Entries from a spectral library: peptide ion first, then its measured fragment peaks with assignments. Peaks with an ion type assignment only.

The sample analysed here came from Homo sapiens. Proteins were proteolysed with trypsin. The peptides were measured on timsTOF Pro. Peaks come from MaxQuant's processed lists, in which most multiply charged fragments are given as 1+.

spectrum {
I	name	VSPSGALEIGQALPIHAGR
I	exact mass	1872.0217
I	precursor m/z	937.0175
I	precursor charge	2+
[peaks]
371.198	58 [b4]
426.237	87 [PSGAL internal]
440.234	310 [y4]
471.255	90 [a6]
499.254	159 [b6]
612.339	155 [b7]
650.371	592 [y6]
723.366	66 [b8-H2O]
763.461	82 [y7]
834.498	47 [y8]
1019.580	694 [y10]
1093.548	59 [b12-NH3]
1132.656	104 [y11]
1686.938	999 [y17]
1873.042	785 [prec]
}
Assignment confidence: very high

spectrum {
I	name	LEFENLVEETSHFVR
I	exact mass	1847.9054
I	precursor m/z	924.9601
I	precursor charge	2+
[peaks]
327.204	129 [NLV internal]
357.176	127 [ENL internal]
390.199	284 [b3]
391.159	479 [FEN internal]
519.247	386 [b4]
558.316	297 [y4]
633.287	523 [b5]
645.351	511 [y5]
665.840	150 [y11++]
746.389	782 [y6]
857.421	146 [y7-H2O]
875.434	586 [y7]
915.956	242 [prec-H2O++]
986.472	106 [y8-H2O]
987.482	127 [y8-H2O isotope]
1004.492	982 [y8]
1103.548	999 [y9]
1216.645	167 [y10]
1606.782	571 [y13]
}
Assignment confidence: very high

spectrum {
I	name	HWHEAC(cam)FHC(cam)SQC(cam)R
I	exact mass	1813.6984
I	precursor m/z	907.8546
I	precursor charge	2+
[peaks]
324.142	61 [b2]
335.145	12 [y2]
443.194	27 [b3-H2O]
461.201	13 [b3]
590.246	13 [b4]
661.288	12 [b5]
710.276	12 [y5]
746.290	62 [y11++]
821.326	14 [b6]
1225.463	10 [y9]
1354.523	13 [y10]
1677.653	71 [y12]
1814.719	999 [prec]
}
Assignment confidence: very high